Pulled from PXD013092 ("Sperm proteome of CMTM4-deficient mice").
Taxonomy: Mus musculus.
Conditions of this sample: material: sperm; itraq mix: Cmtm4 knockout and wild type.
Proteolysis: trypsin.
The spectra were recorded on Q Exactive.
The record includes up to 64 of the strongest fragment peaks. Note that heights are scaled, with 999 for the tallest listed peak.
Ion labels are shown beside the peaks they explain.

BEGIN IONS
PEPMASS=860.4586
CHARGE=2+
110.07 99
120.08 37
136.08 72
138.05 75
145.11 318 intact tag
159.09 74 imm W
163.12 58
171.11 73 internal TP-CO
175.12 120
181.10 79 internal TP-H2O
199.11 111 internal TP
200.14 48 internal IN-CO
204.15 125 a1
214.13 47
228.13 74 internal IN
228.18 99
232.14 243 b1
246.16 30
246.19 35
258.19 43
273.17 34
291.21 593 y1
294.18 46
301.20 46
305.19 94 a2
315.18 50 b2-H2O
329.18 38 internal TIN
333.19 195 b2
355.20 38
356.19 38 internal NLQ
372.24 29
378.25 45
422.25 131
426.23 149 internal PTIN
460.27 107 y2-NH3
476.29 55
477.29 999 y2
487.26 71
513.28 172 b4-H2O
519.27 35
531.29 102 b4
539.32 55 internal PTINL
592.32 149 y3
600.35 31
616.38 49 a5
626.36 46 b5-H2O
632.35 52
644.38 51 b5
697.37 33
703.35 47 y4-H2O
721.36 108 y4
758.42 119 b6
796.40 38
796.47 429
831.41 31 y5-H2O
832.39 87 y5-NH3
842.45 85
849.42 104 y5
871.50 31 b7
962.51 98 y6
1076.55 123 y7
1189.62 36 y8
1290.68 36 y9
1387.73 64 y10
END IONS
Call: [+144.1021]-STPTINLQEDWK[+144.1021]
Confidence in the match: near certain
Also possible: none found
Modifications: an iTRAQ 4-plex tag on the N-terminus and an iTRAQ 4-plex tag on K12
Elemental formula: C71[13C]6H122N18[15N]2O24
Precursor mass error: -3.3 ppm
Matched intensity: 72%
Bond coverage: 11 of 11
Protein match: Phospholipase B1, membrane-associated (Plb1, Q3TTY0)
Organism: Mus musculus
Neutral mass: 1718.903 Da